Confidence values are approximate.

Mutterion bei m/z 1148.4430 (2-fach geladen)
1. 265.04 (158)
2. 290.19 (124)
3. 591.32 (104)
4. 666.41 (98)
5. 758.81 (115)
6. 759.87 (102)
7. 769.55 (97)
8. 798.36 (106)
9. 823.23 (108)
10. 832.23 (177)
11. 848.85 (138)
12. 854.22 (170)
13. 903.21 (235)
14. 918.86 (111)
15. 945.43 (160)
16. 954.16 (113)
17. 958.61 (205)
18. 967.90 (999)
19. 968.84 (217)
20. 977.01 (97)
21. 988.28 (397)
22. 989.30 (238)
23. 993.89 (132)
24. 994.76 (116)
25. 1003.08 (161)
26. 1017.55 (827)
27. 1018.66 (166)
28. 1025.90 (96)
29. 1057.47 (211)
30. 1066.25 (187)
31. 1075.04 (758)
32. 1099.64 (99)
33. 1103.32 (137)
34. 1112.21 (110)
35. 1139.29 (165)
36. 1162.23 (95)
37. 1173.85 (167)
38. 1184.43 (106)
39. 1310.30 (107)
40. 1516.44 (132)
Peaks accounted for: 1112.21 = y_9, 832.23 = b_7, 988.28 = b_8, 1184.43 = b_10, 1516.44 = b_13, 758.81 = b_13++, 903.21 = b_15++, 967.90 = b_16++, 1017.55 = b_17++, 1075.04 = b_18++, 265.04 = a_2, 1139.29 = parent-H2O++, 989.30 = b_8 isotope
Proposed sequence: YEEGDTHRPVGC(+57.02)DC(+57.02)EEVDE (0.90)
PTMs: carbamidomethylation on C12 and carbamidomethylation on C14; Elemental formula: C91H134N26O40S2; Matched intensity: 55%; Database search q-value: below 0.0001; Species: Filifactor alocis; Order not shown by the fragments: Y1-H7, P9-V10, G11-D13, C14-E15

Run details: The sample under study is from Filifactor alocis. Sample conditions: material: cells; medium: fastidious anaerobe agar; time: 3 days; extract: tryptic digest (PreOmics iST). Cleaved with trypsin. Recorded with HCD fragmentation (instrument: Orbitrap Fusion). Fragments were measured at unit resolution, so match them within 0.5 m/z.